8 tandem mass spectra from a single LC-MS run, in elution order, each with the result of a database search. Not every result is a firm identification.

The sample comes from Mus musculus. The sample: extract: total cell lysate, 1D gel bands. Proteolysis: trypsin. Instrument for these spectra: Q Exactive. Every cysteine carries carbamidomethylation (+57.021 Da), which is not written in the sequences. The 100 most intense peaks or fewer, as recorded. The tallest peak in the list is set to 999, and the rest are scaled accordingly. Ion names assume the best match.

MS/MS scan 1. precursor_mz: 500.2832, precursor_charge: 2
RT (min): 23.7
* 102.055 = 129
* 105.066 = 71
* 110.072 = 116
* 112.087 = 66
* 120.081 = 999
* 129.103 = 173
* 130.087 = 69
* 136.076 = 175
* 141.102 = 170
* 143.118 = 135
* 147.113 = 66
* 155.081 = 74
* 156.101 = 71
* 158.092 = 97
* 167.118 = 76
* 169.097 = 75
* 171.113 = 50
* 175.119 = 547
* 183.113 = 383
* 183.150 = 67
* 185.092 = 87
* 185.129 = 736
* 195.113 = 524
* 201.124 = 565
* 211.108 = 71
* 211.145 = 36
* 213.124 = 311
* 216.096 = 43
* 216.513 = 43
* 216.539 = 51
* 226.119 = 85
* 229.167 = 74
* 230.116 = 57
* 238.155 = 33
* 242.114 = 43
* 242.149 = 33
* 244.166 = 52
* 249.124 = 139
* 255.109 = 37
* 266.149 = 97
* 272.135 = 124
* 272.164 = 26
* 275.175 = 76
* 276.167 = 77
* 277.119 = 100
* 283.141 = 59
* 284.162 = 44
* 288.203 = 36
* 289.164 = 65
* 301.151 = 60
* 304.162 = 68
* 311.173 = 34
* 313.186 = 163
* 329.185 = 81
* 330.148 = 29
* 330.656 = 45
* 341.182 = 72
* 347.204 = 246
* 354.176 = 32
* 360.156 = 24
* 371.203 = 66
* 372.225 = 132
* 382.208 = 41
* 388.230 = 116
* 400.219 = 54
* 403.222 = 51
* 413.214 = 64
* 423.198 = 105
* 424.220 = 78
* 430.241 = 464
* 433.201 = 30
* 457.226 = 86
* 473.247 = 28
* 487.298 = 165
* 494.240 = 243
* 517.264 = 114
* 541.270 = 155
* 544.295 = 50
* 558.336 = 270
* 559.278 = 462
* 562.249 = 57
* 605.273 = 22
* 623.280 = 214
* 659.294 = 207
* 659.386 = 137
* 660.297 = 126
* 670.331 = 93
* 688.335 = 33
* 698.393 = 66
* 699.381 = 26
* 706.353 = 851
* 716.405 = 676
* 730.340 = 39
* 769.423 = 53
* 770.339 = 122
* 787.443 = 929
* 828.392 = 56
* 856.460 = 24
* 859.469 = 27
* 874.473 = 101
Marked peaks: 175.119 -> y(1) +R, 289.164 -> y(2) +N, 388.230 -> y(3) +V, 487.298 -> y(4) +V, 558.336 -> y(5) +A, 659.386 -> y(6) +T, 716.405 -> y(7) +G, 787.443 -> y(8) +A, 874.473 -> y(9) +S, 213.124 -> b(2) +[+26.0157]-VS, 284.162 -> b(3) +A, 341.182 -> b(4) +G, 158.092 -> y(1)-NH3, 272.135 -> y(2)-NH3, 371.203 -> y(3)-NH3, 698.393 -> y(7)-H2O, 699.381 -> y(7)-NH3, 769.423 -> y(8)-H2O, 856.460 -> y(9)-H2O, 195.113 -> b(2)-H2O, 266.149 -> b(3)-H2O, 424.220 -> b(5)-H2O, 185.129 -> a(2), 313.186 -> a(4), 216.096 -> internal-SAG, 230.116 -> internal-AGT, 301.151 -> internal-AGTA, 329.185 -> internal-GTAV, 112.087 -> immonium R-NH3
Candidate: [+26.0157]-VSAGTAVVNR 85%

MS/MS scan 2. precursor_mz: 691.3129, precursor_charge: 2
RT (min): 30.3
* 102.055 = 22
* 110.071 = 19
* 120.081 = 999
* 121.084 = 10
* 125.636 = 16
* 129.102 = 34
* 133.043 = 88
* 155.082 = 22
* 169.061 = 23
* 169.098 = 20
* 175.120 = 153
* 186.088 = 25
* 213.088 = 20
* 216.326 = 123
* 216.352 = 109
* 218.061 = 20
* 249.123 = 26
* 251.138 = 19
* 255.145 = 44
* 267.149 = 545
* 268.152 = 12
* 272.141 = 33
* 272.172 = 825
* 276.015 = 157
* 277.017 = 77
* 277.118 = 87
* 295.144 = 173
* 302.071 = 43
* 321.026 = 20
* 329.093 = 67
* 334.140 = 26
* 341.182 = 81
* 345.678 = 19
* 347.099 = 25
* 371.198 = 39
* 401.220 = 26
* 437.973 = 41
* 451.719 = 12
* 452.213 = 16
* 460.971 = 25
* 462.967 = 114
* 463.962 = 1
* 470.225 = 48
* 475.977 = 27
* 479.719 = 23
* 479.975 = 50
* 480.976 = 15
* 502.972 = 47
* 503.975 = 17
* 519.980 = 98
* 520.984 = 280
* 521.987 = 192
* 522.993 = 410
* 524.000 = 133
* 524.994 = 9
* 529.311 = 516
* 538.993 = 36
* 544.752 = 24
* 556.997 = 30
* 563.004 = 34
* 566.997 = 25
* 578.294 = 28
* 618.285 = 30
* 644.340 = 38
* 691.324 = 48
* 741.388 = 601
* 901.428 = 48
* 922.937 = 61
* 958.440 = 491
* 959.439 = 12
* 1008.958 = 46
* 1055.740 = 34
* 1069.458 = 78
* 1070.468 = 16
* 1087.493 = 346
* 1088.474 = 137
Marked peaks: 175.120 -> y(1) +R, 272.172 -> y(2) +P, 401.220 -> y(3) +E, 529.311 -> y(4) +K, 644.340 -> y(5) +D, 741.388 -> y(6) +P, 371.198 -> y(6) 2+, 901.428 -> y(7) +C, 958.440 -> y(8) +G, 479.719 -> y(8) 2+, 1087.493 -> y(9) +E, 295.144 -> b(2) +FF, 255.145 -> y(2)-NH3, 1069.458 -> y(9)-H2O, 267.149 -> a(2), 213.088 -> internal-PD, 218.061 -> internal-GC, 249.123 -> internal-FE-CO, 277.118 -> internal-FE, 334.140 -> internal-FEG, 341.182 -> internal-PDK, 470.225 -> internal-PDKE, 102.055 -> immonium E, 120.081 -> immonium F, 133.043 -> immonium C(cam), 121.084 -> immonium F M+1, 268.152 -> a(2) M+1, 959.439 -> y(8) M+1, 1070.468 -> y(9)-H2O M+1
Candidate: FFEGCPDKEPR 99%
Formula: C61H88N16O19S

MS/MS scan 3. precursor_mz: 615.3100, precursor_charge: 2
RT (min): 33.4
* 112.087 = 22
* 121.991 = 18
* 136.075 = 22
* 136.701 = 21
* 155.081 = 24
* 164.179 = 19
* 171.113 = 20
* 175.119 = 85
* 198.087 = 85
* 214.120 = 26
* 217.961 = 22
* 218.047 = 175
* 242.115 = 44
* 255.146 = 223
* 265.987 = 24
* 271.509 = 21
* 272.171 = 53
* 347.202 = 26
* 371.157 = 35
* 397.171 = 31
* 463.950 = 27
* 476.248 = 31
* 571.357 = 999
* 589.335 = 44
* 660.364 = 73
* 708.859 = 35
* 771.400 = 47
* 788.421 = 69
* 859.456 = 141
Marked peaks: 175.119 -> y(1) +R, 272.171 -> y(2) +P, 771.400 -> y(6), 255.146 -> y(2)-NH3, 112.087 -> immonium R-NH3
Candidate: CPLSLRDDPR with an M+1 precursor 25%

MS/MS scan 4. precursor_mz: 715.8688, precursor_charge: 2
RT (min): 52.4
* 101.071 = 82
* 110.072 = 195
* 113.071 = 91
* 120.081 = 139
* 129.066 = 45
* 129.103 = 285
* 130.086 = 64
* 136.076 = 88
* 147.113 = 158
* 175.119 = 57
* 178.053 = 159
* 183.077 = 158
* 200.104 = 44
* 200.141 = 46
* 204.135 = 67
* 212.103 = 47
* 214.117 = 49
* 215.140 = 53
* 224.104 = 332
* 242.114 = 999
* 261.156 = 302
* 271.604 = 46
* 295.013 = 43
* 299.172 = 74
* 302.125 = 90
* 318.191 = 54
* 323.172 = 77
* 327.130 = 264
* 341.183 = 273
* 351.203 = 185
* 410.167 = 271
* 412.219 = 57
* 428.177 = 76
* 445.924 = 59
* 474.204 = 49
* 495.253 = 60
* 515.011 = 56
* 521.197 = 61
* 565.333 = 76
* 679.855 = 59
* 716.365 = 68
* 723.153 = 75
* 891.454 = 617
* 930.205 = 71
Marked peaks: 147.113 -> y(1) +K, 204.135 -> y(2) +G, 351.203 -> y(3) +F, 565.333 -> y(5) +TI, 891.454 -> y(9), 242.114 -> b(2) +[+42.0106]-AQ, 341.183 -> b(3) +V, 412.219 -> b(4) +A, 129.103 -> y(1)-H2O, 130.086 -> y(1)-NH3, 224.104 -> b(2)-H2O, 323.172 -> b(3)-H2O, 214.117 -> a(2), 200.104 -> internal-AQ, 212.103 -> internal-PGG, 215.140 -> internal-TI, 299.172 -> internal-QVA, 327.130 -> internal-PGGD, 428.177 -> internal-PGGDT, 101.071 -> immonium Q, 120.081 -> immonium F
Candidate: [+42.0106]-AQVAQPGGDTIFGK 85%
Formula: C63H99N17O21

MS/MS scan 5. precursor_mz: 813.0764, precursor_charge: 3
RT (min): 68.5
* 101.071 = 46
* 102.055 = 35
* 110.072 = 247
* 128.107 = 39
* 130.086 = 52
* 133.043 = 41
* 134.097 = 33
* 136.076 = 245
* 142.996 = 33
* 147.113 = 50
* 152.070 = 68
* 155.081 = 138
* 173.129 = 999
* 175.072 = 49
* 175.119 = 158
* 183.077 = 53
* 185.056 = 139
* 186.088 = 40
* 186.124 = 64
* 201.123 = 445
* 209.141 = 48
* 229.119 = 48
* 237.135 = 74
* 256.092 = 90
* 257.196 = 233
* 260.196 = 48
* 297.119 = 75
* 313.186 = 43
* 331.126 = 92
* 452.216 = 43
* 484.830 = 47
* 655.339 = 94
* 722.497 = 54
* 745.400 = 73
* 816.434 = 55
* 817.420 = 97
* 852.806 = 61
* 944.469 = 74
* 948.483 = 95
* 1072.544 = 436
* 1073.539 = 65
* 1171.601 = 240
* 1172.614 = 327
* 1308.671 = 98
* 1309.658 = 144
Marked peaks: 175.119 -> y(1) +R, 745.400 -> y(6), 816.434 -> y(7) +A, 1072.544 -> y(9) +QQ, 1171.601 -> y(10) +V, 1308.671 -> y(11) +H, 201.123 -> b(2) +SI, 173.129 -> a(2), 186.088 -> internal-AN, 209.141 -> internal-VH-CO, 229.119 -> internal-VE, 237.135 -> internal-VH, 101.071 -> immonium Q, 102.055 -> immonium E, 110.072 -> immonium H, 1073.539 -> y(9) M+1, 1172.614 -> y(10) M+1
Candidate: SIEANVESAEVHVQQANQQLSR 90%
Formula: C100H165N33O38

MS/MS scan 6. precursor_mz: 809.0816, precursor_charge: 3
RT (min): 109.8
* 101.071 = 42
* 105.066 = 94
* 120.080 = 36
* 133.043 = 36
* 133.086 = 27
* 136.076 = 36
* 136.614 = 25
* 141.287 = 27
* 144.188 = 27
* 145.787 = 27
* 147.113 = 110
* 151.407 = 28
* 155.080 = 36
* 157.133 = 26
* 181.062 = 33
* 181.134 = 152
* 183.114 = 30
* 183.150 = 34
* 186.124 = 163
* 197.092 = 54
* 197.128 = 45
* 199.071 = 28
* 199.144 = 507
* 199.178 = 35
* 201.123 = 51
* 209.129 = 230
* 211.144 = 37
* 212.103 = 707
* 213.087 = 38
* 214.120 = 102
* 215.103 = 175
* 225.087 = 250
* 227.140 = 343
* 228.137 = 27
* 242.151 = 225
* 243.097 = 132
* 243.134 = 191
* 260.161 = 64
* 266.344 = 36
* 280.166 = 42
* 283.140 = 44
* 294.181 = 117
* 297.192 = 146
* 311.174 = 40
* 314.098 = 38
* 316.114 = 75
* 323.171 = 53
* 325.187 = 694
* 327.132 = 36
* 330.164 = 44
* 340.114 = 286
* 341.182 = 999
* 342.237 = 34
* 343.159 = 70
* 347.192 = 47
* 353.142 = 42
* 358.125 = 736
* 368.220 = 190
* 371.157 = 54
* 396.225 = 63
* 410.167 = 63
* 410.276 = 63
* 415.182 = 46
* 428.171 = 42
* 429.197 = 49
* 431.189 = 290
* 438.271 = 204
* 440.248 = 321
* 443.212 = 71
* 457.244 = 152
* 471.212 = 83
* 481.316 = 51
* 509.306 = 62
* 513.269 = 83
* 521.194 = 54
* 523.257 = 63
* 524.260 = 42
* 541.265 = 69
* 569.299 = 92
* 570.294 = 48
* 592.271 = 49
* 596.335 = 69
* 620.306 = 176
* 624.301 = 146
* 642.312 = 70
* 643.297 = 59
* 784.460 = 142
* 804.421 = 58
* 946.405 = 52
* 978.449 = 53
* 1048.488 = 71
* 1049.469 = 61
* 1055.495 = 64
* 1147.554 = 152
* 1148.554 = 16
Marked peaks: 260.161 -> y(2) +QL, 347.192 -> y(3) +S, 784.460 -> y(7), 227.140 -> b(2) +[+42.0106]-AL, 341.182 -> b(3) +N, 440.248 -> b(4) +V, 569.299 -> b(5) +E, 242.151 -> y(2)-H2O, 243.134 -> y(2)-NH3, 330.164 -> y(3)-NH3, 209.129 -> b(2)-H2O, 323.171 -> b(3)-H2O, 978.449 -> b(10)-H2O, 199.144 -> a(2), 283.140 -> internal-APN, 325.187 -> internal-PNI, 343.159 -> internal-NVE, 371.157 -> internal-PDGT, 396.225 -> internal-LAPN, 438.271 -> internal-PNIL, 541.265 -> internal-PDGTGL, 101.071 -> immonium Q, 133.043 -> immonium C(cam)
Candidate: [+42.0106]-ALNVEPDGTGLTCSLAPNILSQL 40%

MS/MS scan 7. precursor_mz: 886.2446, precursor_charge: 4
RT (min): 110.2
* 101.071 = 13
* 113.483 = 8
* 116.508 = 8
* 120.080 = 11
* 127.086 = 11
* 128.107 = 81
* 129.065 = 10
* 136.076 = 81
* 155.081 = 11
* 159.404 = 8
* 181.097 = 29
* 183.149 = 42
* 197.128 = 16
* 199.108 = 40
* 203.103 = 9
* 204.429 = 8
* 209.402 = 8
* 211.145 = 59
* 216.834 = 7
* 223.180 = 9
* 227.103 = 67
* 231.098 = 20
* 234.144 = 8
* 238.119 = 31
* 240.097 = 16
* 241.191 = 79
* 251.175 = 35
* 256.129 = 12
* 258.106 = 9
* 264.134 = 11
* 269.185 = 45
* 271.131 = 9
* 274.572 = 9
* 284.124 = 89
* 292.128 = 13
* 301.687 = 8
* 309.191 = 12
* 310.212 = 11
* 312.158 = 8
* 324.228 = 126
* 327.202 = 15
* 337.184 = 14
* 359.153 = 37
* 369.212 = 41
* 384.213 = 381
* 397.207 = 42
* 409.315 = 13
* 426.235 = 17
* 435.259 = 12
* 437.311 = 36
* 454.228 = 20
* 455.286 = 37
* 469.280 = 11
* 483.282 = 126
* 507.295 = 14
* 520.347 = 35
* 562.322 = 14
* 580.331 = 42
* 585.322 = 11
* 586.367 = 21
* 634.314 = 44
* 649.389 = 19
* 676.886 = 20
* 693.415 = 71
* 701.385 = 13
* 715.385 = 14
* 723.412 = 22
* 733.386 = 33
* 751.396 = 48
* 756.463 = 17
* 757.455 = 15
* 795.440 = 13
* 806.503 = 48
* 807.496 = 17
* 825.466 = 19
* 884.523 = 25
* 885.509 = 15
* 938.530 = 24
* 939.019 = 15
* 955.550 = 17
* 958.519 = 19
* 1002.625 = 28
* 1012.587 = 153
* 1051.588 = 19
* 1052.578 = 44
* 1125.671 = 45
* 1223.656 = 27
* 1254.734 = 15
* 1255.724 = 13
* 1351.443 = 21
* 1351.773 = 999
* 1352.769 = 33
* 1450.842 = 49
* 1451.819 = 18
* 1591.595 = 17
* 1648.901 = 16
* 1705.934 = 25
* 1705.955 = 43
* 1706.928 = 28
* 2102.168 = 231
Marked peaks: 234.144 -> y(2) +SK, 586.367 -> y(5) +RPV, 756.463 -> y(7) +GI, 884.523 -> y(8) +Q, 955.550 -> y(9) +A, 1012.587 -> y(10) +G, 1125.671 -> y(11) +L, 1254.734 -> y(12) +E, 1351.773 -> y(13) +P, 1450.842 -> y(14) +V, 1705.955 -> y(17) +GPT, 938.530 -> y(19) 2+ +GL, 2102.168 -> y(21) +PE, 1051.588 -> y(21) 2+, 701.385 -> y(21) 3+, 269.185 -> b(2) +[+42.0106]-LL, 384.213 -> b(3) +D, 483.282 -> b(4) +V, 580.331 -> b(5) +P, 693.415 -> b(6) +I, 806.503 -> b(7) +L, 469.280 -> y(9)-H2O 2+, 251.175 -> b(2)-H2O, 562.322 -> b(5)-H2O, 1002.625 -> b(9)-H2O, 1648.901 -> b(14)-H2O, 1705.934 -> b(15)-H2O, 128.107 -> a(1), 241.191 -> a(2), 455.286 -> a(4), 127.086 -> internal-GP-CO, 129.065 -> internal-GA, 155.081 -> internal-GP, 181.097 -> internal-PT-H2O, 183.149 -> internal-PI-CO, 197.128 -> internal-VP, 199.108 -> internal-PT, 203.103 -> internal-TE-CO, 211.145 -> internal-PI, 227.103 -> internal-PE, 231.098 -> internal-TE, 238.119 -> internal-GPT-H2O, 240.097 -> internal-EQ-H2O, 256.129 -> internal-GPT, 258.106 -> internal-EQ, 264.134 -> internal-QY-CO, 284.124 -> internal-PEG, 292.128 -> internal-QY, 310.212 -> internal-VPI, 324.228 -> internal-PIL, 359.153 -> internal-TEQ, 369.212 -> internal-LGPT, 397.207 -> internal-PEGL, 437.311 -> internal-PILL, 454.228 -> internal-PEGLG, 101.071 -> immonium Q, 136.076 -> immonium Y, 1352.769 -> y(13) M+1, 1706.928 -> b(15)-H2O M+1
Candidate: [+42.0106]-LLDVPILLTEQYPEGLGPTVPELGAQGIRPVSK 90%
Formula: C162H265N39O49

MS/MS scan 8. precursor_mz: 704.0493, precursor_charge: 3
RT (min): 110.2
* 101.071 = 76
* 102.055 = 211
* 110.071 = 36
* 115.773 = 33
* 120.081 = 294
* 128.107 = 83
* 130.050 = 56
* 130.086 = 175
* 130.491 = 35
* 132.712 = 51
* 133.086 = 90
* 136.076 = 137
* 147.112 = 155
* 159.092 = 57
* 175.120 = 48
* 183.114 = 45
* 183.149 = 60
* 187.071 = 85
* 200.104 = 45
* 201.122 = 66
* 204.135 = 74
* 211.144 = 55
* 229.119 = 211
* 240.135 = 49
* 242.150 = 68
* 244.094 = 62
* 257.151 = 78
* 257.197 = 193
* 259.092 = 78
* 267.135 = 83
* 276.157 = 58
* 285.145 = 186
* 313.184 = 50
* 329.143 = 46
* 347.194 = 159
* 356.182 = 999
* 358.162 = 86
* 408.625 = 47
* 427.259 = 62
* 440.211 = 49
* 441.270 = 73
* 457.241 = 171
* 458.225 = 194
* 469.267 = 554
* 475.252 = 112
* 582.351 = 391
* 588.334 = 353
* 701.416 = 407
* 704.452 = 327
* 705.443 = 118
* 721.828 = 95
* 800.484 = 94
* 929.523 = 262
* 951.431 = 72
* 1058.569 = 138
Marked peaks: 147.112 -> y(1) +K, 276.157 -> y(2) +E, 347.194 -> y(3) +A, 475.252 -> y(4) +Q, 588.334 -> y(5) +L, 701.416 -> y(6) +I, 800.484 -> y(7) +V, 929.523 -> y(8) +E, 1058.569 -> y(9) +E, 285.145 -> b(2) +[+42.0106]-LE, 356.182 -> b(3) +A, 469.267 -> b(4) +L, 582.351 -> b(5) +L, 130.086 -> y(1)-NH3, 457.241 -> y(4)-H2O, 458.225 -> y(4)-NH3, 267.135 -> b(2)-H2O, 128.107 -> a(1), 257.151 -> a(2), 441.270 -> a(4), 187.071 -> internal-GE, 200.104 -> internal-QA, 201.122 -> internal-EV-CO, 229.119 -> internal-EV, 242.150 -> internal-LQ, 244.094 -> internal-GGE, 259.092 -> internal-EE, 329.143 -> internal-QAE, 358.162 -> internal-EVE, 101.071 -> immonium Q, 102.055 -> immonium E
Candidate: [+42.0106]-LEALLQGGEVEEVILQAEK 90%
Formula: C93H156N22O33